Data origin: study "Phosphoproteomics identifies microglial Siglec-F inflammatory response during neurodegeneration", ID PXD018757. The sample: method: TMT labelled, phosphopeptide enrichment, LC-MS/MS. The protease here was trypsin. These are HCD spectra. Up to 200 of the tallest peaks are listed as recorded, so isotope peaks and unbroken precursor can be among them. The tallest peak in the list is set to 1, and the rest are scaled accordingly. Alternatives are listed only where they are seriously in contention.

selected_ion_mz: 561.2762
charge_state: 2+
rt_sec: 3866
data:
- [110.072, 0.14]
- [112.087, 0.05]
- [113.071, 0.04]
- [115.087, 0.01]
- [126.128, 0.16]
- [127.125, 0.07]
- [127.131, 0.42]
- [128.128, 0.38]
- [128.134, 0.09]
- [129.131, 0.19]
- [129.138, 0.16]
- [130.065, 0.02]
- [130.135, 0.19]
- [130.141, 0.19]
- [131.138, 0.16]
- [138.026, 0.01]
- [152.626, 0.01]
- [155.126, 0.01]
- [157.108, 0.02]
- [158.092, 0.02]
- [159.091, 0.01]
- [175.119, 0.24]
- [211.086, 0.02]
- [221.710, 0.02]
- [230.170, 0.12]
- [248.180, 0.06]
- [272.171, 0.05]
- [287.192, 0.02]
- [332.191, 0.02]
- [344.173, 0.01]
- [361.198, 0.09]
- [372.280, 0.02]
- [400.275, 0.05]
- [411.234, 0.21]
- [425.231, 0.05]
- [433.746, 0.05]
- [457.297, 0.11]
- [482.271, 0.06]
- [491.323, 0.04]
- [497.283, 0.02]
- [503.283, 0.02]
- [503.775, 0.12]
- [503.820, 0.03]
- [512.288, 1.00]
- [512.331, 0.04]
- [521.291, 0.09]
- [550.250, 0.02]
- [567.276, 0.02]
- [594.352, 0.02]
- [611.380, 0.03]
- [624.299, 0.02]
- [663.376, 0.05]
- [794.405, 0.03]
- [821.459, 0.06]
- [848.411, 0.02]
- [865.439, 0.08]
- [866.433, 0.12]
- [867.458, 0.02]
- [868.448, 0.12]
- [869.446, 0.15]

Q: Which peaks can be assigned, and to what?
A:
- y1 +R, 175.12
- y2 +W, 361.20
- b1 +[TMT6plex]-G, 287.19
- b2 +L, 400.28
- b3 +G, 457.30
- b4 +H, 594.35
- y1-H2O, 157.11
- y1-NH3, 158.09
- y2-NH3, 344.17
- y4-H3PO4, 567.28
- y5-H3PO4, 624.30
- b5-H3PO4, 663.38
- b5-H3PO4²⁺, 332.19
- b6-H3PO4²⁺, 425.23
- a2, 372.28
- prec-H3PO4²⁺, 512.29
- immonium H, 110.07
- immonium R-NH3, 112.09
- immonium W, 159.09
- whole tag, 230.17
- tag reporter, 126.13
- tag reporter, 127.13
- tag reporter, 127.13
- tag reporter, 128.13
- tag reporter, 128.13
- tag reporter, 129.13
- tag reporter, 129.14
- tag reporter, 130.14
- tag reporter, 130.14
- tag reporter, 131.14

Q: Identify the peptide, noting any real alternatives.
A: [TMT6plex]-GLGHS[Phospho]WR, probability 99%